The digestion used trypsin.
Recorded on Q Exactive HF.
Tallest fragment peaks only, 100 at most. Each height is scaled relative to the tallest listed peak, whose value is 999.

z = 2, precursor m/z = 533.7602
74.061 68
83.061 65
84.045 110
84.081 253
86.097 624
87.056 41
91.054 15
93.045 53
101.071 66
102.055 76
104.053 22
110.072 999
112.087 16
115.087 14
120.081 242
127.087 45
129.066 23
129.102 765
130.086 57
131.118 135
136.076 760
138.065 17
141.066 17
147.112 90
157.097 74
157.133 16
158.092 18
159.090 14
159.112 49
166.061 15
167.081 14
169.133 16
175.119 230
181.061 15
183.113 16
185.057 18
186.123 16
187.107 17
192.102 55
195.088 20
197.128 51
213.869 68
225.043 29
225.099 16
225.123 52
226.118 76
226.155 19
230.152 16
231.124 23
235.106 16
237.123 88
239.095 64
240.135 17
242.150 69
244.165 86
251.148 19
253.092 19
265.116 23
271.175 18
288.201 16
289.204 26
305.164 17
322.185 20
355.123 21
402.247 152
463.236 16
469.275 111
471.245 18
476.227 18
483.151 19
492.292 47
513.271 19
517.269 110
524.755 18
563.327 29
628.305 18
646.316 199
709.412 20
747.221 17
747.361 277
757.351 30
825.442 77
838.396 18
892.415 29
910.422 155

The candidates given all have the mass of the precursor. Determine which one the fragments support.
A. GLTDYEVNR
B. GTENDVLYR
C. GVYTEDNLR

Selected: C, GVYTEDNLR. Ion types: b and y; matched: 3 for A, 2 for B and 9 for C.

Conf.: very high, 99%
Fragment ions: y1 at 175.119, y2 at 288.201, y3 at 402.247, y4 at 517.269, y5 at 646.316, y6 at 747.361, y7 at 910.422, b2 at 157.097, b8 at 892.415, y1-NH3 at 158.092, y2-NH3 at 271.175, y5-H2O at 628.305, a2 at 129.102, parent-H2O 2+ at 524.755, int. YT-CO at 237.123, int. YT at 265.116, imm. T at 74.061, imm. E-H2O at 84.045, imm. L/I at 86.097, imm. N at 87.056, imm. E at 102.055, imm. R-NH3 at 112.087, imm. Y at 136.076